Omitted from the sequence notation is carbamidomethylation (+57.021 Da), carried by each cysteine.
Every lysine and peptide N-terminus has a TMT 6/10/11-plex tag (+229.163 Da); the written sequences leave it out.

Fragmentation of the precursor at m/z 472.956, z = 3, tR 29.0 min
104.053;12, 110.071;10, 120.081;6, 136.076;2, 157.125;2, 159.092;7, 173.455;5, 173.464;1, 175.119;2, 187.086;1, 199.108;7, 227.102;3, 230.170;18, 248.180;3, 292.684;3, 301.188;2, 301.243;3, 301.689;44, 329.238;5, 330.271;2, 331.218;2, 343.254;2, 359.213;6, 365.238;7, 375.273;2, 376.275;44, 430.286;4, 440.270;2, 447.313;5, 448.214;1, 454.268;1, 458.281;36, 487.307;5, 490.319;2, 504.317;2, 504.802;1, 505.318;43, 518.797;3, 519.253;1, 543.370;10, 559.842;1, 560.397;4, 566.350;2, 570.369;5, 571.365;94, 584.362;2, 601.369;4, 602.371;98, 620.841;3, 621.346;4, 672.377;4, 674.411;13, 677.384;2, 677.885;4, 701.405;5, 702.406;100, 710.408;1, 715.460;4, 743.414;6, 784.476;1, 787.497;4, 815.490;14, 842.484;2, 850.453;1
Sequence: VELMLPEK
Reliability: 0.99
Mods: only the fixed ones | Formula: C59[13C]8H115N11[15N]2O17S | Calculated monoisotopic mass: 1415.8464 Da | Matched intensity: 82% | Cleavages seen: 7 of 7 | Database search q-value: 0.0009 | From protein: Mitochondrial pyruvate carrier 2 (MPC2, O95563) | Species: Homo sapiens | Observed mass: 1415.846 Da
Fragment ions: 702.406 [b4], 602.371 [y3], 571.365 [b3], 376.275 [y1], 301.689 [y3^2], 505.318 [y2], 458.281 [b2], 230.170 [whole tag], 815.490 [b5], 674.411 [a4], 104.053 [M immonium], 543.370 [a3], 199.108 [internal PE-CO], 329.238 [b1], 487.307 [y2-H2O], 787.497 [a5], 715.460 [y4], 430.286 [a2], 227.102 [internal PE], 301.243 [a1], 292.684 [y3-H2O^2], 584.362 [y3-H2O], 440.270 [b2-H2O]

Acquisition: The material is from Homo sapiens. The sample: material: sperm from semen; clinical group: normal. The sample was digested using trypsin. Mass spectrometer Orbitrap Fusion, fragmentation HCD.